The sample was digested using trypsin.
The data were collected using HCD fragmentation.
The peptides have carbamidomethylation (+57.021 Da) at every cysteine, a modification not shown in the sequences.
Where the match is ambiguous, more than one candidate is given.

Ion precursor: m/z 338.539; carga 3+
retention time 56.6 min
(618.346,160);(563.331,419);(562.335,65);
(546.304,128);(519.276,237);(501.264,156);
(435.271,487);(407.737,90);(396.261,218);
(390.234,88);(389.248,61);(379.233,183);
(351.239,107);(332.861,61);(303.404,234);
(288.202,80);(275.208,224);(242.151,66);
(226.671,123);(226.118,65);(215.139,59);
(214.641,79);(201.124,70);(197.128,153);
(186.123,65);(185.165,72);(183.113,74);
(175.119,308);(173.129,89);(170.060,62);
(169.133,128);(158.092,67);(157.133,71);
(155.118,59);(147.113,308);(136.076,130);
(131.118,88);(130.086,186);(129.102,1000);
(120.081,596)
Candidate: KAPVVEDKK, 99%
PTMs: none; Chemical formula: C45H80N12O14; Monoisotopic mass: 1012.5917 Da; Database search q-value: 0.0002; Residues whose order the peaks leave open: K1-A2, P3-V4
Annotated peaks: 147.113 = y1, 275.208 = y2, 390.234 = y3, 519.276 = y4, 618.346 = y5, 407.737 = y7^2+, 396.261 = b4, 129.102 = y1-18, 130.086 = y1-17, 501.264 = y4-18, 183.113 = b2-17, 379.233 = b4-17, 332.861 = precursor-17^3+